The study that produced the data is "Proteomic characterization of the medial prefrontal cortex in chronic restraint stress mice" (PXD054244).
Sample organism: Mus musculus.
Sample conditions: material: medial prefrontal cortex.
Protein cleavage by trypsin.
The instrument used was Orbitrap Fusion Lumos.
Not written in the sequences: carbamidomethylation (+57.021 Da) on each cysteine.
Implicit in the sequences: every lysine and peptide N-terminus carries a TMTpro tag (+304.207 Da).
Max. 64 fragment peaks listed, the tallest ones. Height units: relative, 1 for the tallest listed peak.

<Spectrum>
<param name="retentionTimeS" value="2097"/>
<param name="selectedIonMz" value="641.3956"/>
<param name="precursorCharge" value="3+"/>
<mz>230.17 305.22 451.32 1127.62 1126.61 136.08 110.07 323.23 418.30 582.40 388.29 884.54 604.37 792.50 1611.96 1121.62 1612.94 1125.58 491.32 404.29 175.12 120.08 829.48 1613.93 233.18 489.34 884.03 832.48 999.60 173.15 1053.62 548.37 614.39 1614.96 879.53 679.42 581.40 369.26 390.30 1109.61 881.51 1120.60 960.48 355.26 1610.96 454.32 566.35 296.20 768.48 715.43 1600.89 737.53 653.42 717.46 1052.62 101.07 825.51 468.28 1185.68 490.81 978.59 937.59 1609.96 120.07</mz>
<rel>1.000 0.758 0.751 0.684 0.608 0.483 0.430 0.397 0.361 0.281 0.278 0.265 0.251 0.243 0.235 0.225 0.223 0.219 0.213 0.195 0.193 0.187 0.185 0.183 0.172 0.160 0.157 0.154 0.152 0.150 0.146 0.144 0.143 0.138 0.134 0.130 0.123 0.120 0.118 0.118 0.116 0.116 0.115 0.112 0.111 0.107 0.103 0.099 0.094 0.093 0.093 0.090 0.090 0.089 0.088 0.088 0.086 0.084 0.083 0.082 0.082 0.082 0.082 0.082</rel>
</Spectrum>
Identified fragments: 451.32 [y1] | 614.39 [y2] | 715.43 [y3] | 829.48 [y4] | 369.26 [b1^2] | 490.81 [b3^2] | 136.08 [imm. Y] | 305.22 [tag ion]
Putative peptide: KWGINTYK (0.99)
Precursor error: +2.2 ppm
Backbone bonds with an ion: 6 of 7
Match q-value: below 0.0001
Protein: Arfaptin-2 (Arfip2, Q8K221)
Residues: 98-105
Organism: Mus musculus
Neutral mass: 1921.165 Da
Residues the ladder does not order: W2-G3